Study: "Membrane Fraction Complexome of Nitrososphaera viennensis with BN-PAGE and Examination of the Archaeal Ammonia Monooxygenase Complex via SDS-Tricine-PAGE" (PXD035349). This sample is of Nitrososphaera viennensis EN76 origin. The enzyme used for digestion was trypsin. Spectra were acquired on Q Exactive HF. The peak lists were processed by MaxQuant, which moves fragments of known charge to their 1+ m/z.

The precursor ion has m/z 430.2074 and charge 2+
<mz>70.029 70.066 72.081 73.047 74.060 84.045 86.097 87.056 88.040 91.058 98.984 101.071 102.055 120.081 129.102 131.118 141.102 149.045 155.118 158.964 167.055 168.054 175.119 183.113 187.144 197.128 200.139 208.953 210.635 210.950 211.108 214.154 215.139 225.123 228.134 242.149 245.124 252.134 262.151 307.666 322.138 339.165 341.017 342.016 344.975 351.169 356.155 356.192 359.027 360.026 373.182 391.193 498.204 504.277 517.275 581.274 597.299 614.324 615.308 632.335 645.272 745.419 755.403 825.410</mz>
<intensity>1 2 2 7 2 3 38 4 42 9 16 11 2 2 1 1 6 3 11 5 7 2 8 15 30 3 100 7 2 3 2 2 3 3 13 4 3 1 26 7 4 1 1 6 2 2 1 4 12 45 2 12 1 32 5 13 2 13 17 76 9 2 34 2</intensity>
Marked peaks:
mz,ion
86.097,L/I immonium
187.144,a2
581.274,y5-CH4SO
645.272,y5
197.128,b2-H2O
215.139,b2
74.060,a1
351.169,y3
120.081,F immonium
129.102,y1-H2O
498.204,y4
Best match: TIFM(ox)GM(ox)K, 90%
Precursor mass error: +2.7 ppm; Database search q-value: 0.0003